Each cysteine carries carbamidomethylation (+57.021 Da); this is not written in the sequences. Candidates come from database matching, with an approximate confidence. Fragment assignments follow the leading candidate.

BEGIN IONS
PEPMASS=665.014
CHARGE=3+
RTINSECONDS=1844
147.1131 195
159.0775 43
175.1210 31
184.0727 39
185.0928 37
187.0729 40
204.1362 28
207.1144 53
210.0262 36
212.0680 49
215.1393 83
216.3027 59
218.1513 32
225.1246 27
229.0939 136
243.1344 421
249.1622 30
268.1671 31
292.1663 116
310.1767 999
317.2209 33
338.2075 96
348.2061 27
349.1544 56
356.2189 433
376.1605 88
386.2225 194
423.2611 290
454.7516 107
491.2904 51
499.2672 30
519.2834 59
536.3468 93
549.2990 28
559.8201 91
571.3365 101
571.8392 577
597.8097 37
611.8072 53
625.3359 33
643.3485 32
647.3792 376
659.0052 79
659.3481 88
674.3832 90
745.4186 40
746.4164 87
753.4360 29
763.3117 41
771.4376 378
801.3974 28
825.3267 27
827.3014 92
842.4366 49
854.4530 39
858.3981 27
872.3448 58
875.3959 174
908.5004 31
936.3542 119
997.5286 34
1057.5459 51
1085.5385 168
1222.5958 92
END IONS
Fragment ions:
m/z 147.1131: y1
m/z 225.1246: y5(2+)
m/z 674.3832: y7
m/z 771.4376: y8
m/z 386.2225: y8(2+)
m/z 908.5004: y9
m/z 454.7516: y9(2+)
m/z 559.8201: y11(2+)
m/z 854.4530: y16(2+)
m/z 187.0729: b2
m/z 875.3959: b8
m/z 1085.5385: b10
m/z 1222.5958: b11
m/z 611.8072: b11(2+)
m/z 753.4360: y8-H2O
m/z 159.0775: a2
m/z 1057.5459: a10
m/z 659.0052: prec-H2O(3+)
m/z 348.2061: internal PIH
Sequence: EGVGFNRDPIHPPKGSGTK (0.99)
Molecular formula: C87H137N27O27
Theoretical neutral mass: 1992.0177 Da
Bond coverage: 8 of 18
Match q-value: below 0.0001
From protein: Cytochrome c oxidase subunit Vb (COX5b, D8LFS3)
Protein's organism: Ectocarpus siliculosus
Measured neutral mass: 1992.020 Da

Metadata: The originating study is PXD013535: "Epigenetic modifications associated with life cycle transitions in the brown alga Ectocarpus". Source species: Ectocarpus siliculosus. The sample: strain: Ec32; material: histones from isolated nuclei; extract: acid-extracted histones, SDS-PAGE gel band, protease digest. Protein cleavage by trypsin. Spectra were recorded on Q Exactive HF-X using HCD fragmentation.